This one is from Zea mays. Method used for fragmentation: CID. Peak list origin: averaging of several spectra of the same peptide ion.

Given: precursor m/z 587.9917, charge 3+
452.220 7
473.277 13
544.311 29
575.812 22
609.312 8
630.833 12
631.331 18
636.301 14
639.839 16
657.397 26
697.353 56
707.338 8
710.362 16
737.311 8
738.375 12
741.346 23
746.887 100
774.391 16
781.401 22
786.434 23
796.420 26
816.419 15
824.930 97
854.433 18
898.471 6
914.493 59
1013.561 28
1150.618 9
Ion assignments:
y4: 473.277
y5: 544.311
y6: 657.397
y7: 786.434
y8: 914.493
y9: 1013.561
y10: 1150.618
y10²⁺: 575.812
y11²⁺: 639.839
y12²⁺: 697.353
y13²⁺: 746.887
y14²⁺: 796.420
y15²⁺: 824.930
y11-H2O²⁺: 630.833
y11-NH3²⁺: 631.331
y13-NH3²⁺: 738.375
y15-NH3²⁺: 816.419
Ranked matches:
  LGVVDQHVQELANALR, probability 99%
Modified residues: none; Stretches of unproven order: N13-R16